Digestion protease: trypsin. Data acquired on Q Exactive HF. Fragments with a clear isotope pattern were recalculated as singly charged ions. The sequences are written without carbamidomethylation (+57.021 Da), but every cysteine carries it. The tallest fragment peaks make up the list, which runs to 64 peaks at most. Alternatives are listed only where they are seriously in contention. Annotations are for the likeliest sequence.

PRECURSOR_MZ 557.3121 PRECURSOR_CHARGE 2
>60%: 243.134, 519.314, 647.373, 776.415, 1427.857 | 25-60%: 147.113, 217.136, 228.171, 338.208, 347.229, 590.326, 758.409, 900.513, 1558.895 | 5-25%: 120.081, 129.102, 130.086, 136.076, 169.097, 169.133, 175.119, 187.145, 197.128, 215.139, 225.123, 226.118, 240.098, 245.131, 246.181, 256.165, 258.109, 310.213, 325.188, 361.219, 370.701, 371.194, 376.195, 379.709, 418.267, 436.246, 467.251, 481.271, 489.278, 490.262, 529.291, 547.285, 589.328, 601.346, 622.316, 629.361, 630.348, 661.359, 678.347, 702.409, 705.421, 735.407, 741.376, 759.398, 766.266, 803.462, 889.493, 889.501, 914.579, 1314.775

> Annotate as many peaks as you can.
y(6)	647.37
y(7)	776.42
y(5)	519.31
LE internal	243.13
y(7)-18	758.41
b(3)	338.21
y(3)	347.23
y(1)	147.11
y(2)-18	228.17
y(4)	418.27
y(6)-17	630.35
a(2)	197.13
y(8)	889.50
LE-28 internal	215.14
y(2)	246.18
y(1)-18	129.10
EQ-18 internal	240.10
y(6)-18	629.36
y(7)-18^2	379.71
a(3)	310.21
y(1)-17	130.09
EQ internal	258.11
y(8)-18^2	436.25
b(2)	225.12
b(4)	467.25
LEQ internal	371.19
b(6)-18	678.35

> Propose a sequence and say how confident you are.
[Gln->pyro-Glu]-QLLEQTATVK (near certain, 99%)

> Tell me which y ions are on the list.
y1, y2, y3, y4, y5, y6, y7 and y8.

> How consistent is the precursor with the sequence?
Against the calculated m/z of 557.3111, the error is +1.7 ppm.

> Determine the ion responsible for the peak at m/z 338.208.
The peak at m/z 338.208 comes from b(3), that is, the first 3 residues (QLL), charge 1+.